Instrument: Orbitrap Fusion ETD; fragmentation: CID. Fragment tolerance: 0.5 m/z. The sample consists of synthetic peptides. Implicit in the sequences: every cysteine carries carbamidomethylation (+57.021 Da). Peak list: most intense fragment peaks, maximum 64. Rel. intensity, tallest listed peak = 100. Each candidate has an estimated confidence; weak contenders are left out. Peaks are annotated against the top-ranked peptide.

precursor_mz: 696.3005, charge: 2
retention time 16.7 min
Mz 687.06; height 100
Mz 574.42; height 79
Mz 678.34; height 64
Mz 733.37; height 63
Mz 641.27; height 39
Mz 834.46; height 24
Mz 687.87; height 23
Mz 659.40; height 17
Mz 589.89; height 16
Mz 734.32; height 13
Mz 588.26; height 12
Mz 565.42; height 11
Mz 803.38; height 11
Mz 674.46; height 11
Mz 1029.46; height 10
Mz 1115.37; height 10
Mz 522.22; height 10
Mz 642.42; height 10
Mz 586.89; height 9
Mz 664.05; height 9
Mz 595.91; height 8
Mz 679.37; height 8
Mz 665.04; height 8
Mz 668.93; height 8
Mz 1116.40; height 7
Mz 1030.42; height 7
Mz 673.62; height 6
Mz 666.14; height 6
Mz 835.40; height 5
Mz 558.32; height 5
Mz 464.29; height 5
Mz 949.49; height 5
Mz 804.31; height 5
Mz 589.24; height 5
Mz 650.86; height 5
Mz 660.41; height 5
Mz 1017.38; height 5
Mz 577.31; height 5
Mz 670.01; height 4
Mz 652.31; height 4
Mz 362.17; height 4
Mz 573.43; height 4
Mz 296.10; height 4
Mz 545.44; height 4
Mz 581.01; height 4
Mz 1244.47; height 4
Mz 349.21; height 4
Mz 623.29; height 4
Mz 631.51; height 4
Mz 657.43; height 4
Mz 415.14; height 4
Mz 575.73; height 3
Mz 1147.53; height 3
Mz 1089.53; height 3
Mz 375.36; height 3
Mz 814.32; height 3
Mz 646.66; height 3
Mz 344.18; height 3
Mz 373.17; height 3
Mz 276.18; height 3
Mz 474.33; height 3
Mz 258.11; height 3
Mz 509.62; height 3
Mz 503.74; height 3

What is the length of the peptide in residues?
Peptide length = 13 residues.

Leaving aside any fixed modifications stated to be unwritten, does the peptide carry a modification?
Negative.

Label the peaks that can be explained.
349.21 is y3 | 415.14 is a4 | 464.29 is y4 | 558.32 is b5 | 565.42 is y5 | 574.42 is y11++ | 641.27 is b6-H2O | 642.42 is b6-H2O iso1 | 659.40 is b6 | 660.41 is b6 iso1 | 687.06 is prec-H2O++ | 733.37 is y7 | 734.32 is y7 iso1 | 834.46 is y8 | 835.40 is y8 iso1 | 949.49 is y9 | 1147.53 is y11

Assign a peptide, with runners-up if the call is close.
EDPTDTPATDSSR
Reliability: 90%

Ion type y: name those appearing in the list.
y3, y4, y5, y7, y8, y9 and y11.

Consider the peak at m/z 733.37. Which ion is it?
Identity of m/z 733.37: y7 - the last 7 residues (PATDSSR), charge 1+.

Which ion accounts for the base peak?
Assignment for m/z 687.06: prec-H2O++, i.e. the whole peptide after loss of water.

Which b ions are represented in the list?
b5 and b6.